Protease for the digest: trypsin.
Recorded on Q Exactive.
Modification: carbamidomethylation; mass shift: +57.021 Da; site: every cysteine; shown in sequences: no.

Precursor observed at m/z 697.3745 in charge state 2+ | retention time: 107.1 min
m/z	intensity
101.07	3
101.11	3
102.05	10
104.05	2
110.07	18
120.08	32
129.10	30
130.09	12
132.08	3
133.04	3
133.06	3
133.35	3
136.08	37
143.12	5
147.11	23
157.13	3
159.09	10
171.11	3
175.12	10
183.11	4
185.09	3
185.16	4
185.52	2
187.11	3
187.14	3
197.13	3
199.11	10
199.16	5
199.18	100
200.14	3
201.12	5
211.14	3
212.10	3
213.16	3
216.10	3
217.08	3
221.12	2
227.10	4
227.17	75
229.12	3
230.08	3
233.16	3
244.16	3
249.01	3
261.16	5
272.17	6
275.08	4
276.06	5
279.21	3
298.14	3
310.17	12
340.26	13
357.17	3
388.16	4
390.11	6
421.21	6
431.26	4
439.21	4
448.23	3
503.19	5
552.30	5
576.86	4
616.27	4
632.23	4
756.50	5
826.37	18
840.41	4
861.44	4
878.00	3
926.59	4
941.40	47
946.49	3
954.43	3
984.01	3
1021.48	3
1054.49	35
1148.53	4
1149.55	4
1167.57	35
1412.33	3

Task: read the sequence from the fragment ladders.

The precursor has m/z 697.3745 and charge 2+, which gives a neutral mass of 1392.734 Da.

y ladder as read from the C-terminus, with water plus a proton (19.018) as the base:
y1 147.11: +128.09 = K
y2 310.17: +163.06 = Y
y3 439.21: +129.04 = E
y4 552.30: +113.09 = L/I
y6 826.37: +274.07 = a gap consistent with C(+57.02) + N
y7 941.40: +115.03 = D
y8 1054.49: +113.09 = L/I
y9 1167.57: +113.08 = L/I
MH+ minus the last y ion: 226.17 = maybe L/I + L/I

The b ladder begins at 1.007 (a proton) and is read from the N-terminus:
b2 227.17: +226.16 = maybe L/I + L/I
b3 340.26: +113.09 = L/I

Partial sequence: [gap 226.16]LLD[gap 274.07]LEYK. Leu and Ile weigh the same, so both are written L.

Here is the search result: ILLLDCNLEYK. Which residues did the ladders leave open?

226.16 Da is IL, whose residues add up to 226.168.
274.07 Da is C[Carbamidomethyl]N, whose residues add up to 274.074.
Calculated mass 1392.732 Da; observed 1392.734 Da.

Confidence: 99%
Labelled peaks: y1 (147.11), y2 (310.17), y3 (439.21), y4 (552.30), y6 (826.37), y7 (941.40), y8 (1054.49), y9 (1167.57), b2 (227.17), b3 (340.26), y1-H2O (129.10), y1-NH3 (130.09), y3-H2O (421.21), y9-H2O (1149.55), a2 (199.18), internal-LD-CO (201.12), internal-LD (229.12), internal-CN (275.08), internal-DC (276.06), internal-NLE (357.17), internal-CNL (388.16), internal-DCN (390.11), internal-LDCN (503.19), imm K (101.11), imm E (102.05), imm C(cam) (133.04), imm Y (136.08)